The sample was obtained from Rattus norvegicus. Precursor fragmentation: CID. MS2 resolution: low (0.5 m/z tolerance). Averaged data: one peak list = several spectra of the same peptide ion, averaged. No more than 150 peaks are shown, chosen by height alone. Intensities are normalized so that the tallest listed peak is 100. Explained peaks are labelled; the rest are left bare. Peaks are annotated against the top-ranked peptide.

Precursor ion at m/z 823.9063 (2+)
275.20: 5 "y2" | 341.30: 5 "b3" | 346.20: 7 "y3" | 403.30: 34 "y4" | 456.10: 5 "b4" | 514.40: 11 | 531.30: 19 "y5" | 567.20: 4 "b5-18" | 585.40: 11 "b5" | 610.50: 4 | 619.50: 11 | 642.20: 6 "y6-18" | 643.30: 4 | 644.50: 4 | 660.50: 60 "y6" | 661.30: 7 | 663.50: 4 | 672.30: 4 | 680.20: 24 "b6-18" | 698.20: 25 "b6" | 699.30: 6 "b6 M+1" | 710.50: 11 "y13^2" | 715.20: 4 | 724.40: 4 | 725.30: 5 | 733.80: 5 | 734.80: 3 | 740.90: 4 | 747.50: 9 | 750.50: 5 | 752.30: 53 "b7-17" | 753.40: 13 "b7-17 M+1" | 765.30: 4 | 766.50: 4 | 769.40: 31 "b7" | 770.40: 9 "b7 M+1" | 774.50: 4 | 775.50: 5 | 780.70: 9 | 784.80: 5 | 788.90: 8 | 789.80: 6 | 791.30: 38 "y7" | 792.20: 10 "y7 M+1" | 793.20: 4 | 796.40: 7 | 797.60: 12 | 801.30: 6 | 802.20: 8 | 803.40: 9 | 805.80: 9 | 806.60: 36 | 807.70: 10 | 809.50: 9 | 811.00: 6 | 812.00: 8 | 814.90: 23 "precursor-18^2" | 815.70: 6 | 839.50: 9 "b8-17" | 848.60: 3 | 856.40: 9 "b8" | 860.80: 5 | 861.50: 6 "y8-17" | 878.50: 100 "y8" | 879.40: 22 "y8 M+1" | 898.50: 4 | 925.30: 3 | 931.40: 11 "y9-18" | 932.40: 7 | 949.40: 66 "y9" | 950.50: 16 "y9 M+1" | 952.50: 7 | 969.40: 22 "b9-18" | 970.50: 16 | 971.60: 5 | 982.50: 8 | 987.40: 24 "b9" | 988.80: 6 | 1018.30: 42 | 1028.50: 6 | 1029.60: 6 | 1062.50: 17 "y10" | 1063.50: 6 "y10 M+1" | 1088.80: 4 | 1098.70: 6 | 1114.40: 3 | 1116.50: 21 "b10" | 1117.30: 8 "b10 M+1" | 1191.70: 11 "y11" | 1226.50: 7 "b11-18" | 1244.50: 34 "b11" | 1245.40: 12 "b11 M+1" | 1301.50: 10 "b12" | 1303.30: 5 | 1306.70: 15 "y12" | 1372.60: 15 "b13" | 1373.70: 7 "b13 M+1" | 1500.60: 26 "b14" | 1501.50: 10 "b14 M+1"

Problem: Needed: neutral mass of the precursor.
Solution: 1645.798 Da, from (m/z − 1.00728) × 2.

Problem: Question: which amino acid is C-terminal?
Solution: Lysine (K)

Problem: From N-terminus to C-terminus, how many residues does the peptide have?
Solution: Length: 15 residues.

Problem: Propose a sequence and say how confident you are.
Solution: NLLDEIASMEQGAQK
Certainty: 99%
Other candidates: nothing close

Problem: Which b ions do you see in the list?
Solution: b3, b4, b5, b6, b7, b8, b9, b10, b11, b12, b13 and b14.